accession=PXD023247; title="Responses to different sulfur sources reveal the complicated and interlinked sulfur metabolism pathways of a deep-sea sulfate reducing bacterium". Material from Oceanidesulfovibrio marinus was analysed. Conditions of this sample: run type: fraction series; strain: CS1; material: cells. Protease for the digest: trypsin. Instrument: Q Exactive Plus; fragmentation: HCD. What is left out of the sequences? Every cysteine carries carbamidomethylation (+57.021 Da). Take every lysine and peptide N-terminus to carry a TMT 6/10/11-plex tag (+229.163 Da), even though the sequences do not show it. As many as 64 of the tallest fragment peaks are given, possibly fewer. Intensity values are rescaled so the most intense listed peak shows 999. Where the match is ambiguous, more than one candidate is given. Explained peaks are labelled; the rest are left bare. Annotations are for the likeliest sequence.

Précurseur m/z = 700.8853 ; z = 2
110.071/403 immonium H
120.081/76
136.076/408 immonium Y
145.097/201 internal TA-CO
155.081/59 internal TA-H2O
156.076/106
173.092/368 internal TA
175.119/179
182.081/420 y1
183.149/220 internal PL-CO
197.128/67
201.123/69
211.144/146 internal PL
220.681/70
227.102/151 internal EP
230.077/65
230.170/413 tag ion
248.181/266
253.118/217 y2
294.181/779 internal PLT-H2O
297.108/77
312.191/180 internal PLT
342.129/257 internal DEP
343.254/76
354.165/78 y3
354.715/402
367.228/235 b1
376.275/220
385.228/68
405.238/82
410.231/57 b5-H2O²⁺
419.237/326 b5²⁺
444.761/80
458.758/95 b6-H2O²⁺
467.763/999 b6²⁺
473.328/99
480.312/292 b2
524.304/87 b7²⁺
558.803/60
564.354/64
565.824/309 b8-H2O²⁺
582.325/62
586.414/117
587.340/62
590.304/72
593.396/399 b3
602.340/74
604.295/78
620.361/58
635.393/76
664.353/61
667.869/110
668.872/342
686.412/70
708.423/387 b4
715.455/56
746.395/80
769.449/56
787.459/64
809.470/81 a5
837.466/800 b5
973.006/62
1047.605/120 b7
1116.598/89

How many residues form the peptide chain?
It contains 10 residues.

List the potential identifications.
HIIDEPLTAY
P(correct): 0.99

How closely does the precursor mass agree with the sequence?
+0.7 ppm, based on a calculated m/z of 700.8848.

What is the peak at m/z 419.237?
What appears at m/z 419.237 is b5²⁺, namely the first 5 residues (HIIDE), charge 2+.